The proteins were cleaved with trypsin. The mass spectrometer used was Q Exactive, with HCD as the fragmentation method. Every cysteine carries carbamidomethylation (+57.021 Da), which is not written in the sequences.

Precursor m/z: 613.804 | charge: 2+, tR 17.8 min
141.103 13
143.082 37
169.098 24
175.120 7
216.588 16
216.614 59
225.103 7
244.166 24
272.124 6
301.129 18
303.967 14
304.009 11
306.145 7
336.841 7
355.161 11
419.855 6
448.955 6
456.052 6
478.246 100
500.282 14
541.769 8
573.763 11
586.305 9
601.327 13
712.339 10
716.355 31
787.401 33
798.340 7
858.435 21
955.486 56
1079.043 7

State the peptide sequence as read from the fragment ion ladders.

The neutral mass is 1225.593 Da for the 2+ precursor at m/z 613.804.

y ladder, read from the C-terminal end, beginning with water plus a proton (19.018):
y2 244.166: +225.148 = a gap (could be K + P, in either order)
y 500.282: +256.116 = tentatively Q + Q
y 601.327: +101.045 = T
y 716.355: +115.028 = D
y 787.401: +71.046 = A
y 858.435: +71.034 = A
y 955.486: +97.051 = P
Beyond the last y ion, up to the whole peptide (MH+): 271.11 = a gap (could be D + R, in either order)

b series | from N-terminus | start H+ (1.007):
b2 143.082: +142.075 = tentatively A + A
b3 272.124: +129.042 = E

Putting the steps together: [gap 142.075]EPAADT[gap 256.116][gap 225.148]. This is not a full sequence.

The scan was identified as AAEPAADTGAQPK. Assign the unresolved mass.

AA accounts for the 142.075 gap (calc. 142.074).
GAQ accounts for the 256.116 gap (calc. 256.117).
PK accounts for the 225.148 gap (calc. 225.148).
Calculated mass 1225.594 Da; observed 1225.593 Da.

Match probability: 99%
Labelled peaks: 141.103 (internal-PA-CO) | 143.082 (b2) | 169.098 (internal-PA) | 244.166 (y2) | 272.124 (b3) | 355.161 (internal-PAAD) | 478.246 (y10^2) | 500.282 (y5) | 601.327 (y6) | 716.355 (y7) | 787.401 (y8) | 858.435 (y9) | 955.486 (y10)